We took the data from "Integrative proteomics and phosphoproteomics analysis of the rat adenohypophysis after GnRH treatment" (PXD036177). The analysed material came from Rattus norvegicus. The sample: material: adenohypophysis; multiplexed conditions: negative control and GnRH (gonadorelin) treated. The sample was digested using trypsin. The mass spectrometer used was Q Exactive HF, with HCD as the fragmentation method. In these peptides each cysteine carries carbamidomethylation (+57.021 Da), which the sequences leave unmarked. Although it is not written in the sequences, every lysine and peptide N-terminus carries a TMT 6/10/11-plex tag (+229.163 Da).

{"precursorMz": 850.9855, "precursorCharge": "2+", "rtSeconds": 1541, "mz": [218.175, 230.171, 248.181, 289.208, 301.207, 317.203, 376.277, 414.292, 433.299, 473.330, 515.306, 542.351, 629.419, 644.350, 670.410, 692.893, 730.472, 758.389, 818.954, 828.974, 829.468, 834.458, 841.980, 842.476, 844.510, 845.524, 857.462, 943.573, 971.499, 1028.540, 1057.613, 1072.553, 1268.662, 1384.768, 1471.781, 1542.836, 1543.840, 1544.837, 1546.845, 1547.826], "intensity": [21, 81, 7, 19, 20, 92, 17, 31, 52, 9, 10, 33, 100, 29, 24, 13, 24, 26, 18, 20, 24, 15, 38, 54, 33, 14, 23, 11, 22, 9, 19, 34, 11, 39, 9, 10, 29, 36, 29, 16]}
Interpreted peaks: 376.28 (y1 +K), 433.30 (y2 +G), 629.42 (y4 +PV), 730.47 (y5 +T), 844.51 (y6 +N), 943.57 (y7 +V), 1057.61 (y8 +N), 1384.77 (y11 +PTE), 692.89 (y11^2), 317.20 (b1 +S), 515.31 (b3 +PT), 644.35 (b4 +E), 758.39 (b5 +N), 857.46 (b6 +V), 971.50 (b7 +N), 1072.55 (b8 +T), 1268.66 (b10 +PV), 289.21 (a1), 829.47 (a6), 841.98 (precursor-18^2), 842.48 (precursor-17^2), 230.17 (cleaved tag)
Peptide call: SPTENVNTPVGK
Posterior probability: 0.99
Runners-up: none close
Modified residues: only the fixed ones; Elemental formula: C68[13C]8H127N17[15N]2O24; Calculated monoisotopic mass: 1699.9510 Da; Precursor error: +3.2 ppm; Intensity explained: 69%; Backbone bonds with an ion: 9 of 11; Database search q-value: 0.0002; Protein: MAP kinase-activating death domain protein (Madd, O08873); Taxon: Rattus norvegicus